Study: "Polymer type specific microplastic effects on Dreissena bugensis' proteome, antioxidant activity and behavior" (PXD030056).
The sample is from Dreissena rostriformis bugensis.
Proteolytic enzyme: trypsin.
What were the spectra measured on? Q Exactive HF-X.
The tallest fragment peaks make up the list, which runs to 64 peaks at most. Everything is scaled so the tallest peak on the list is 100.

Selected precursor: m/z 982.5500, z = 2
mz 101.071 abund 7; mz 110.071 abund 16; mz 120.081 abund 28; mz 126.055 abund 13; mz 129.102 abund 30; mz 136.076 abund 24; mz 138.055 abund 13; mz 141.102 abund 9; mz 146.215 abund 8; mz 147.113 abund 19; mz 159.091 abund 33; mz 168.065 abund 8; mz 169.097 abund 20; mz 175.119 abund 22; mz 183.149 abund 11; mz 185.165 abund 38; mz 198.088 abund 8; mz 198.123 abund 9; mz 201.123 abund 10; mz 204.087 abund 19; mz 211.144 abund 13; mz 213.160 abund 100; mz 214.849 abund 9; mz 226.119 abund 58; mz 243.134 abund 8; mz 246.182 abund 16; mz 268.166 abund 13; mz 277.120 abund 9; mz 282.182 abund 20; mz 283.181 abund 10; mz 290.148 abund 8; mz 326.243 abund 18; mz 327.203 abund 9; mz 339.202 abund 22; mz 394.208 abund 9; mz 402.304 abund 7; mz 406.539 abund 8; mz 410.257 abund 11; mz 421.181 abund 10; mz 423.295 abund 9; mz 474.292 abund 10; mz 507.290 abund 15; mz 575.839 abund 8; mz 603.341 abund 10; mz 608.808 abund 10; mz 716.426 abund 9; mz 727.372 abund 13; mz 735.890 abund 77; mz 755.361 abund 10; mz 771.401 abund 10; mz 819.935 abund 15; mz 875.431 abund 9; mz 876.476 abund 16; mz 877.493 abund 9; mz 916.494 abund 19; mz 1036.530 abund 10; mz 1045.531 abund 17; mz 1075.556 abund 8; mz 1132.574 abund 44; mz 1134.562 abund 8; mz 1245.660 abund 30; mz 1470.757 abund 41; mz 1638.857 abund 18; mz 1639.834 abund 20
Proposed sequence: LVLPAPQISEAELEEVVK
Confidence: 99%
Modifications: none
Calculated mass: 1963.0878 Da
Mass error: -1.2 ppm
Share of listed intensity explained: 67%
Cleavages seen: 13 of 17
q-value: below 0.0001
Protein match: Uncharacterized protein (DPMN_051150, A0A9D4CJF2)
Protein positions: 292-309
Neutral mass: 1963.085 Da
Residues the ladder does not order: L1-V2, P6-Q7, A11-E12, E15-V16
Assigned peaks:
ion	m/z
imm Q	101.07
y1-H2O	129.10
int. PA-CO	141.10
y1	147.11
int. PA	169.10
int. LP-CO	183.15
a2	185.17
int. PQ-CO	198.12
int. IS	201.12
int. LP	211.14
b2	213.16
int. PQ	226.12
int. EL	243.13
y2	246.18
int. LPA	282.18
b3	326.24
int. PQI	339.20
int. PAPQ	394.21
b4	423.30
y4	474.29
int. PAPQI	507.29
y5	603.34
y6	716.43
y13-NH3^2+	727.37
y13^2+	735.89
y14^2+	771.40
y15^2+	819.94
y16^2+	876.48
y8	916.49
y9	1045.53
y10	1132.57
y11	1245.66
y13	1470.76
y15	1638.86